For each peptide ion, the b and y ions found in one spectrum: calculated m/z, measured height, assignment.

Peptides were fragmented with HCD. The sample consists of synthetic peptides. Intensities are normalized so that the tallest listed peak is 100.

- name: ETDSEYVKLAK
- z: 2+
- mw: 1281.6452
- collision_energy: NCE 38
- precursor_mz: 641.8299
> 147.113 <82> [y1]
> 218.150 <92> [y2]
> 231.098 <20> [b2]
> 331.234 <77> [y3]
> 346.124 <8> [b3]
> 361.234 <8> [y6^2]
> 425.755 <2> [y7^2]
> 433.157 <10> [b4]
> 459.329 <100> [y4]
> 469.271 <12> [y8^2]
> 526.785 <5> [y9^2]
> 558.397 <58> [y5]
> 562.199 <4> [b5]
> 577.309 <6> [y10^2]
> 721.461 <79> [y6]
> 725.262 <4> [b6]
> 850.503 <27> [y7]
> 937.535 <31> [y8]
> 1052.562 <29> [y9]
> 1065.510 <2> [b9]
> 1136.547 <1> [b10]
> 1153.610 <2> [y10]
END

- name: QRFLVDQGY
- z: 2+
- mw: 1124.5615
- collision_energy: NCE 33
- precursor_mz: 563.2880
> 182.081 <89> [y1]
> 239.103 <40> [y2]
> 285.167 <15> [b2]
> 432.235 <6> [b3]
> 545.319 <37> [b4]
> 644.388 <60> [b5]
> 759.415 <100> [b6]
> 887.473 <39> [b7]
> 944.495 <39> [b8]
END

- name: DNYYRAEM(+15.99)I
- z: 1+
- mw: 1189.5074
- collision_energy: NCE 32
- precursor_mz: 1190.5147
> 230.077 <56> [b2]
> 279.137 <9> [y2]
> 393.140 <92> [b3]
> 556.204 <21> [b4]
> 712.305 <83> [b5]
> 783.342 <17> [b6]
> 912.385 <100> [b7]
> 1059.420 <17> [b8]
> 1075.488 <69> [y8]
END

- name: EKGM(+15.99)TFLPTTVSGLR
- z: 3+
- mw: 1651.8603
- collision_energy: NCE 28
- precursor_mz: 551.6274
> 175.119 <30> [y1]
> 258.145 <5> [b2]
> 266.166 <3> [y5^2]
> 288.203 <6> [y2]
> 315.166 <9> [b3]
> 345.224 <19> [y3]
> 355.663 <11> [b6^2]
> 412.205 <7> [b7^2]
> 415.740 <90> [y8^2]
> 432.257 <80> [y4]
> 460.731 <5> [b8^2]
> 472.282 <4> [y9^2]
> 511.255 <3> [b9^2]
> 531.325 <41> [y5]
> 563.249 <10> [b5]
> 632.373 <64> [y6]
> 710.318 <30> [b6]
> 733.420 <41> [y7]
> 823.402 <59> [b7]
> 830.473 <100> [y8]
> 943.557 <5> [y9]
END